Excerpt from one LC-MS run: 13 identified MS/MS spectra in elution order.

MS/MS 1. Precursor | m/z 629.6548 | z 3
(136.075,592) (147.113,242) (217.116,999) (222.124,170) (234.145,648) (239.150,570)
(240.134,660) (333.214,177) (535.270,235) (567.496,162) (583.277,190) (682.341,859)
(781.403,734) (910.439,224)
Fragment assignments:
mz,ion
136.075,imm. Y
147.113,y1
217.116,y2-NH3
234.145,y2
239.150,b2-H2O
240.134,b2-NH3
333.214,y3
535.270,y5
682.341,y6
781.403,y7
Best candidate: QKLSDKYNEVFSDVSK
Conf.: 90%
Lower-ranked matches: none found
PTMs: none
Formula: C83H131N21O29
Measured neutral mass: 1885.943 Da

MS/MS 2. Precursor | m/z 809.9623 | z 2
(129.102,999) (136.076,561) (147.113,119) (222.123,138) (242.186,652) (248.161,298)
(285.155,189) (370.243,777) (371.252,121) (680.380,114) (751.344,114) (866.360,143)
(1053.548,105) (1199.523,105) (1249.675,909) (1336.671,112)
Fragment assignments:
mz,ion
129.102,y1-H2O
147.113,y1
242.186,b2
248.161,y2
370.243,b3
680.380,y13-H2O^2+
1053.548,y10
1249.675,y12
Best candidate: LKQPVNGSSFISITK
Conf.: 90%
Lower-ranked matches: none found
PTMs: none
Formula: C73H123N19O22
Measured neutral mass: 1617.910 Da

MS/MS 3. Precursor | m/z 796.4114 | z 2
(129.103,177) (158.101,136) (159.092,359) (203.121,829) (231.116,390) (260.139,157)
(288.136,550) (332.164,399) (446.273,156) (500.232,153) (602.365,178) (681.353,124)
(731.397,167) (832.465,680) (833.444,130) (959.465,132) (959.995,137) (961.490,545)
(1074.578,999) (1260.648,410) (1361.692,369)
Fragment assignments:
mz,ion
129.103,y1-H2O
159.092,imm. W
203.121,a2
231.116,b2
260.139,internal TW-CO
288.136,internal TW
332.164,b3
446.273,y4
500.232,b4-H2O
602.365,y6
681.353,y12^2+
731.397,y7
832.465,y8
961.490,y9
1074.578,y10
1260.648,y11
1361.692,y12
Best candidate: MVTWLETEGVGNKK
Conf.: 99%
Lower-ranked matches: none found
PTMs: none
Formula: C70H114N18O22S
Measured neutral mass: 1590.808 Da

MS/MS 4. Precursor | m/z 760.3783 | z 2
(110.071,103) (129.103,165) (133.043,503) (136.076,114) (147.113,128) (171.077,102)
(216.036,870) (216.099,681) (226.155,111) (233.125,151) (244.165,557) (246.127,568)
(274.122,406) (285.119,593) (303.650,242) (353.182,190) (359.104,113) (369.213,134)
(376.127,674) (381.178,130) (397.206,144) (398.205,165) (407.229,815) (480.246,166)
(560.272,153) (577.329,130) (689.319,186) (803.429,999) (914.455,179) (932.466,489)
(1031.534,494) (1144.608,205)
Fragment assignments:
mz,ion
129.103,y1-H2O
133.043,imm. C(cam)
136.076,imm. Y
147.113,y1
216.099,b2
226.155,y2-H2O
244.165,y2
246.127,internal C[Carbamidomethyl]L-CO
274.122,internal C[Carbamidomethyl]L
359.104,b3-NH3
376.127,b3
397.206,internal PEGI
407.229,y3
560.272,internal PEGIY
577.329,y5
803.429,y7
914.455,y8-H2O
932.466,y8
1031.534,y9
1144.608,y10
Best candidate: TNC[Carbamidomethyl]LVEPEGIYPK
Conf.: 99%
Lower-ranked matches: none found
PTMs: carbamidomethylation on C3
Formula: C67H106N16O22S
Measured neutral mass: 1518.742 Da

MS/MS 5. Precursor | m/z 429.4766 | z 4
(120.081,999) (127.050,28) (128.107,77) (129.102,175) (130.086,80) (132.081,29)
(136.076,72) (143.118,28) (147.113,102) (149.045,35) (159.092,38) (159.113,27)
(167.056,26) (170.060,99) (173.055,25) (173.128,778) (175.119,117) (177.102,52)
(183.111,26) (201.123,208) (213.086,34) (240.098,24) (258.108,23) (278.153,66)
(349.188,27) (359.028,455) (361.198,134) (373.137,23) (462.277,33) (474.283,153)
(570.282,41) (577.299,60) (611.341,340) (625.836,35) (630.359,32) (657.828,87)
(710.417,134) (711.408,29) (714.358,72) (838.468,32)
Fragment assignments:
mz,ion
129.102,y1-H2O
130.086,y1-NH3
147.113,y1
173.128,a2
183.111,b2-H2O
201.123,b2
278.153,y2
349.188,y3
462.277,y4
577.299,y5
657.828,y11^2+
714.358,y6
Best candidate: SLLSPDM[Oxidation]LKHDIAMK
Conf.: 99%
Lower-ranked matches: none found
PTMs: oxidation on M7
Formula: C74H127N19O23S2
Measured neutral mass: 1713.877 Da

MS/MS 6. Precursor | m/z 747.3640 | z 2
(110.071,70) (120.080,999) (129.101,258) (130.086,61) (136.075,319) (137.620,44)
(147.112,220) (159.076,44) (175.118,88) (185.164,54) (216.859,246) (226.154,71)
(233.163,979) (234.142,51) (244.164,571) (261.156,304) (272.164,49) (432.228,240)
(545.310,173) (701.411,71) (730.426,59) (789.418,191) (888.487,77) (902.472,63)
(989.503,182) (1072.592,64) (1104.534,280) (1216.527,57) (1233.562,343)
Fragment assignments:
mz,ion
120.080,imm. F
129.101,y1-H2O
130.086,y1-NH3
147.112,y1
226.154,y2-H2O
233.163,a2
244.164,y2
261.156,b2
432.228,y4
545.310,y5
701.411,y7
902.472,y9
989.503,y10
1104.534,y11
1233.562,y12
Best candidate: FLEDSSNGVIGMPK
Conf.: 90%
Lower-ranked matches: none found
PTMs: none
Formula: C65H104N16O22S
Measured neutral mass: 1492.713 Da

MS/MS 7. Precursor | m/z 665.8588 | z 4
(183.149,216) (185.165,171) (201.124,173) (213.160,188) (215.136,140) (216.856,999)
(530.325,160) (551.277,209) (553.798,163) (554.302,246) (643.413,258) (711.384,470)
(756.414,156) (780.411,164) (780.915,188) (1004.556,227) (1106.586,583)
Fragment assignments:
mz,ion
185.165,a2
213.160,b2
215.136,internal LT
530.325,y4
551.277,internal PPAGID
553.798,y9^2+
643.413,y5
711.384,b6
780.411,y14^2+
780.915,y14^2+ isotope
1004.556,b9
1106.586,y9
Best candidate: LVLTHM[Oxidation]PPVPPAGIDPDNHLEILR
Conf.: 90%
Lower-ranked matches: none found
PTMs: oxidation on M6
Formula: C120H194N32O34S
Measured neutral mass: 2659.406 Da

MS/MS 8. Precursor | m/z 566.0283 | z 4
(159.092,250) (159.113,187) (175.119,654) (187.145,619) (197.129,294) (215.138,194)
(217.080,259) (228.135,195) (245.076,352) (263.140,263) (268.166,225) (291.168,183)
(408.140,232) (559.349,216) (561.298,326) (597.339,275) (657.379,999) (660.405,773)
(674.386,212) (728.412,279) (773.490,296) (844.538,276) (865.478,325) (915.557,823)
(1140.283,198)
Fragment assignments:
mz,ion
159.092,imm. W
175.119,y1
217.080,a2
245.076,b2
408.140,b3
657.379,y5
728.412,y6
865.478,y7
Best candidate: DEYMQMLASIDVHAPAKWR
Conf.: 90%
Lower-ranked matches: none found
PTMs: none
Formula: C100H153N27O29S2
Measured neutral mass: 2260.084 Da

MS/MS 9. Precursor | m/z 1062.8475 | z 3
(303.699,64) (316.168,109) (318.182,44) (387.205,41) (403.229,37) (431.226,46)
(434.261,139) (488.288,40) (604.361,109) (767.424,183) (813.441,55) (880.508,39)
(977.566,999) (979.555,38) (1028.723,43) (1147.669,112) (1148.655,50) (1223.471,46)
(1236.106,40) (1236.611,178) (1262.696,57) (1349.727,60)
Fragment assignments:
mz,ion
316.168,b3
387.205,b4
431.226,internal PIYG
434.261,y4
604.361,y6
767.424,y7
880.508,y8
977.566,y9
1147.669,y11
1223.471,b11
1262.696,y12
1349.727,y13
Best candidate: IAMAFDTDDNEQVGQTTSDGIPIYGISSIK
Conf.: 90%
Lower-ranked matches: none found
PTMs: none
Formula: C137H216N34O51S
Measured neutral mass: 3185.521 Da

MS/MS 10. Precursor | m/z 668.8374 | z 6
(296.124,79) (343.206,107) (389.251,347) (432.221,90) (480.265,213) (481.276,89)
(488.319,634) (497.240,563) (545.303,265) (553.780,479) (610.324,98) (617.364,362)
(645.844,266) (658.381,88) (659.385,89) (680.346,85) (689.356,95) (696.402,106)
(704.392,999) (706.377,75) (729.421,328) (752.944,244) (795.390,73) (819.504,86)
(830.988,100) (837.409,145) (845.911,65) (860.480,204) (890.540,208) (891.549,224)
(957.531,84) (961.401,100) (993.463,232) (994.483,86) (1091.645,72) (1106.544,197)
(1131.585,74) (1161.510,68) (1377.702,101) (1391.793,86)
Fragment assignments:
mz,ion
343.206,b3
389.251,y3
480.265,b4
488.319,y4
497.240,b9^2+
553.780,b10^2+
610.324,b11^2+
617.364,y5
645.844,b12^2+
680.346,b13-H2O^2+
689.356,b13^2+
704.392,y6
706.377,b6
795.390,b15^2+
837.409,b16-NH3^2+
845.911,b16^2+
860.480,y8
993.463,b9
1106.544,b10
1131.585,y11
1377.702,b13
Best candidate: SVRHPETGEIIASPDTLITEDMAHYIAEAGVSEVTIR
Conf.: 90%
Lower-ranked matches: none found
PTMs: none
Formula: C173H279N47O60S
Measured neutral mass: 4006.981 Da
Probably mixed in: VLADFAEATQDIAIIEQR [z=3] - y3 432.221, y4 545.303, y5 658.381, y6 729.421, y8 957.531

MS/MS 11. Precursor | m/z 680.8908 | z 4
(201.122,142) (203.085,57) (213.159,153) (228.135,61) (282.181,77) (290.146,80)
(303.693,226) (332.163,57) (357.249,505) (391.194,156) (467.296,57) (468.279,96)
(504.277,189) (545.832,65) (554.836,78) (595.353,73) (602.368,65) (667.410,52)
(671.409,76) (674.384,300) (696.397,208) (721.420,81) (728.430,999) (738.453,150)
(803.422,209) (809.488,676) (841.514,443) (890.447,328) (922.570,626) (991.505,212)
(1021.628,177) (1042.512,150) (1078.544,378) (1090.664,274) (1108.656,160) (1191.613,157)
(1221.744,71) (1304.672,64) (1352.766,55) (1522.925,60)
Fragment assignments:
mz,ion
201.122,internal SI
203.085,internal MA
228.135,internal VQ
332.163,internal SIM
357.249,y3
467.296,y4-H2O
468.279,y4-NH3
545.832,b10-H2O^2+
554.836,b10^2+
595.353,b5
602.368,b11-H2O^2+
671.409,y6
696.397,b6
728.430,y7
809.488,b7
841.514,y8
922.570,b8
1021.628,b9
1090.664,b10-H2O
1108.656,b10
1221.744,b11
1522.925,b14
Best candidate: LLRPDTILVSIMAVNNEIGSVQPIK
Conf.: 99%
Lower-ranked matches: none found
PTMs: none
Formula: C121H210N32O36S
Measured neutral mass: 2719.534 Da
Probably mixed in: VLNGLGIAIISTSEGLLTDR [z=3] - b2 213.159, y2 290.146, y3 391.194, y4 504.277, b7 667.410, y6 674.384, b8 738.453, y7 803.422, y9 991.505, y11 1191.613

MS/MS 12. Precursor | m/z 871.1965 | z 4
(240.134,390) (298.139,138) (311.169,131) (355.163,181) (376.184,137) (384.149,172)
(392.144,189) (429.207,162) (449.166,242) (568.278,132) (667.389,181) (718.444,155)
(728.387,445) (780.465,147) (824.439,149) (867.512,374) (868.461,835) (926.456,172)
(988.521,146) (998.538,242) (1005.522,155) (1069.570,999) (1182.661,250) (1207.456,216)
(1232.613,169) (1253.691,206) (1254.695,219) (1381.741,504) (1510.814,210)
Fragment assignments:
mz,ion
376.184,internal LFD
392.144,internal FDE
429.207,b4
667.389,y5
728.387,b7
780.465,y6
824.439,b8-NH3
867.512,y7
868.461,y16^2+
998.538,y8
1069.570,y9
1182.661,y10
1232.613,b11
1253.691,y11
1254.695,y11 isotope
1381.741,y13
1510.814,y14
Best candidate: ANKDSLVLFDELGAGTDPQEGAALAMSILEHLR
Conf.: 90%
Lower-ranked matches: none found
PTMs: none
Formula: C151H245N41O51S
Measured neutral mass: 3480.757 Da

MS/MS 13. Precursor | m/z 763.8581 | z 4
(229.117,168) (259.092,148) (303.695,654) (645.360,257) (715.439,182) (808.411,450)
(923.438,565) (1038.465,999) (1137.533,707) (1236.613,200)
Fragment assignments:
mz,ion
229.117,internal EV
259.092,internal EE
645.360,y5
808.411,y6
923.438,y7
1038.465,y8
1137.533,y9
1236.613,y10
Best candidate: MFGYNTQEVEEFLDIVVDDYEELVR
Conf.: 90%
Lower-ranked matches: none found
PTMs: none
Formula: C137H202N30O47S
Measured neutral mass: 3051.403 Da

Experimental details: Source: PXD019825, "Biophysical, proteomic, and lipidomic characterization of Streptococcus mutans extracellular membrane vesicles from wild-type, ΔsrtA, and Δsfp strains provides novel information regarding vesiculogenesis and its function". The sample originates from Streptococcus mutans serotype C. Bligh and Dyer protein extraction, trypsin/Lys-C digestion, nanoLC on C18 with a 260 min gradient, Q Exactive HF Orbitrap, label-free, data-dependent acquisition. Experimental condition: material: cytoplasmic membrane; medium: Terleckyj defined medium; genotype: srtA deletion. Peptides were produced with trypsin as the protease. The instrument was Q Exactive HF.